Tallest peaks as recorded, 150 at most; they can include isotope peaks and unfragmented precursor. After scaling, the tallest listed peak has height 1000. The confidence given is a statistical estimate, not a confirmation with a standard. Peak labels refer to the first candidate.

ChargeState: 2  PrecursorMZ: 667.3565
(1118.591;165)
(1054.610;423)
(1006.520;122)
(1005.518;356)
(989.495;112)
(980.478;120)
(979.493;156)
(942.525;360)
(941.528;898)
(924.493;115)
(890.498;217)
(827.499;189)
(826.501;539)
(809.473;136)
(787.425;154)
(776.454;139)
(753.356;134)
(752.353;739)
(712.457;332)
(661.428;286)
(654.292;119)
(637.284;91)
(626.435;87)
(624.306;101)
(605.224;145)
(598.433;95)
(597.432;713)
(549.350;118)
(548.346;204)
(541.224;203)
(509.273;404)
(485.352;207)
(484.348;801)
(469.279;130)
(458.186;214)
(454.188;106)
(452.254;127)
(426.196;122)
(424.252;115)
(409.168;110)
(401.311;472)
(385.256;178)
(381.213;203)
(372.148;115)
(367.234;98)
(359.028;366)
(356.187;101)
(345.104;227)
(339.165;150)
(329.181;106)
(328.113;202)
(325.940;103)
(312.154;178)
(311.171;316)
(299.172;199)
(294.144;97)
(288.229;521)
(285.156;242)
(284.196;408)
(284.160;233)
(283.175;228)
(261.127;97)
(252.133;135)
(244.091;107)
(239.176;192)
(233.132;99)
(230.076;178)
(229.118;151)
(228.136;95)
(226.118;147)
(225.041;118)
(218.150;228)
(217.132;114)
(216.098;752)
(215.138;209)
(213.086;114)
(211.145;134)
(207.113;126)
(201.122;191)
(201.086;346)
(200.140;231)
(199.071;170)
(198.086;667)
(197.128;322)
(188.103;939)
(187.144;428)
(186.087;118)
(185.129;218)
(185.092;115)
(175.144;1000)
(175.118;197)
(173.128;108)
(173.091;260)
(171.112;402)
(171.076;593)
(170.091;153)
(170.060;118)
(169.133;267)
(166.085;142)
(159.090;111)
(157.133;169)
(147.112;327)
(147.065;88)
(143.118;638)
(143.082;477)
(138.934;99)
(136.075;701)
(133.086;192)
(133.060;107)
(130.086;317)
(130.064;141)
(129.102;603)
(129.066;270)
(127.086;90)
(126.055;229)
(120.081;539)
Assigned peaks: 147.11 y1 | 218.15 y2 | 381.21 y3 | 452.25 y4 | 509.27 y5 | 624.31 y6 | 752.35 y8 | 979.49 y10 | 171.11 b2 | 284.20 b3 | 469.28 b5 | 129.10 y1-H2O | 130.09 y1-NH3 | 200.14 y2-H2O | 201.12 y2-NH3 | 339.17 y7-H2O 2+ | 143.12 a2 | 136.08 Y immonium | 753.36 y8 isotope
Interpretation: GILANIGADGAYAK
ID confidence: 0.99
Modified residues: none
Theoretical neutral mass: 1332.7038 Da
Explained intensity: 21%
Cleavages seen: 11 of 13
Neutral mass: 1332.698 Da

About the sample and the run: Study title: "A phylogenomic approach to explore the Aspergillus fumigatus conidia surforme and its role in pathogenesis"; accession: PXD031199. The sample: material: conidial surface peptides (trypsin shaving); medium: potato dextrose agar. Proteins were digested with trypsin. Note that the instrument was Q Exactive HF.